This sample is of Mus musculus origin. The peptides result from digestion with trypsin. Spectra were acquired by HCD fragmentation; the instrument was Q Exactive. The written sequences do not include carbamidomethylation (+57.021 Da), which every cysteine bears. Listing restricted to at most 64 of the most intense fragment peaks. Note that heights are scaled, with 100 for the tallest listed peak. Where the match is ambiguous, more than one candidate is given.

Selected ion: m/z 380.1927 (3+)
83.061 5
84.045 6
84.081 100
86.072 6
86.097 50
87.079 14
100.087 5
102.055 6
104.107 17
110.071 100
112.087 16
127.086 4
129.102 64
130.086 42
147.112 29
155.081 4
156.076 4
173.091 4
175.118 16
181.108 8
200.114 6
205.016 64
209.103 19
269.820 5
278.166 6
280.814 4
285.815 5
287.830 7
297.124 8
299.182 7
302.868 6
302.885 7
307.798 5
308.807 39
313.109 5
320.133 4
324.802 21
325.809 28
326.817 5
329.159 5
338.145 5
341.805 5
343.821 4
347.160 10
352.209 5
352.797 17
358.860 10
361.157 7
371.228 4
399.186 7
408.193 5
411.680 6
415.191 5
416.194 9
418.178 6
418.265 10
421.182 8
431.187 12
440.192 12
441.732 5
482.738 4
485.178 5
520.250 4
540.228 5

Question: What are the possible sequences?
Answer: HAEM[Oxidation]VHTGLK [99%]

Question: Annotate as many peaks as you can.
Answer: imm(K-NH3) 84.081 | imm(H) 110.071 | y1-H2O 129.102 | imm(L/I) 86.097 | y1-NH3 130.086 | y1 147.112 | b2 209.103 | b8++ 440.192 | b8-H2O++ 431.187 | y4 418.265 | prec-CH4SO+++ 358.860 | b4-CH4SO 421.182 | a2 181.108 | b6++ 361.157 | imm(E-H2O) 84.045 | b7++ 411.680 | y5++ 278.166 | imm(E) 102.055 | b3 338.145 | b4 485.178 | b3-H2O 320.133 | b5-CH4SO 520.250

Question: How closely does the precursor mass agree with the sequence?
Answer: Taking 380.1940 as the calculated m/z, the error equals -3.3 ppm.